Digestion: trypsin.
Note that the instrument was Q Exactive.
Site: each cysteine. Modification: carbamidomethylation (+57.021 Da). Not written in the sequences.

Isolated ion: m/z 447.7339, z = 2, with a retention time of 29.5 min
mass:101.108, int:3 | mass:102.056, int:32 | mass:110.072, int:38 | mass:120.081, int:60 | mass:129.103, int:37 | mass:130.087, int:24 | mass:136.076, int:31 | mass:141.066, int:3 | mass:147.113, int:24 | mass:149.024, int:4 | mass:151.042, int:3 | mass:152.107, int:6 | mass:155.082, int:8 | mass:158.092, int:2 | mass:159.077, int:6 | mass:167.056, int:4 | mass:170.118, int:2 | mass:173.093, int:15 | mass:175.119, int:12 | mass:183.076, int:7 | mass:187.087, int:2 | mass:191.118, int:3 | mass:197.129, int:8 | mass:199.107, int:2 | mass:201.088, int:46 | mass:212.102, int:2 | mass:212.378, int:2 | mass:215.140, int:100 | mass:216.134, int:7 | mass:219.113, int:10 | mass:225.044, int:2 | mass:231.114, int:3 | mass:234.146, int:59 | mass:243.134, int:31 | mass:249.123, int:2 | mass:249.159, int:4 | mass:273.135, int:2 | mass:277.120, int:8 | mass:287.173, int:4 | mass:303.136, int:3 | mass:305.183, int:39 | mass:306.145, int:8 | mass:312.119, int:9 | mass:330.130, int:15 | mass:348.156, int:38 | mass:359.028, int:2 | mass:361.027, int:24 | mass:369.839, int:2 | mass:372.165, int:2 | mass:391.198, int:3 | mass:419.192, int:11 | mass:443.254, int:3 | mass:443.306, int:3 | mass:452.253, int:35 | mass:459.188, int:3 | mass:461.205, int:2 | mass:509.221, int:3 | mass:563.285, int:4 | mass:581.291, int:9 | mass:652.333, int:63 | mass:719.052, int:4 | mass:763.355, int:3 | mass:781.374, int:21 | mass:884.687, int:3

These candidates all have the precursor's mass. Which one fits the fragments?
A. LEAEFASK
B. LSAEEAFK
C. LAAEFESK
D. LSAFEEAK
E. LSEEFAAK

Candidate A.

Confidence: very strong
Labelled peaks:
101.108 → K immonium
102.056 → E immonium
120.081 → F immonium
129.103 → y1-H2O
130.087 → y1-NH3
141.066 → int(AS-H2O)
147.113 → y1
159.077 → int(AS)
173.093 → int(EA-CO)
183.076 → int(EA-H2O)
191.118 → int(FA-CO)
201.088 → int(EA)
215.140 → a2
216.134 → y2-H2O
219.113 → int(FA)
234.146 → y2
243.134 → b2
249.123 → int(EF-CO)
277.120 → int(EF)
287.173 → y3-H2O
305.183 → y3
306.145 → int(FAS)
312.119 → int(EAE-H2O)
330.130 → int(EAE)
348.156 → int(AEF)
419.192 → int(AEFA)
452.253 → y4
563.285 → y5-H2O
581.291 → y5
652.333 → y6
781.374 → y7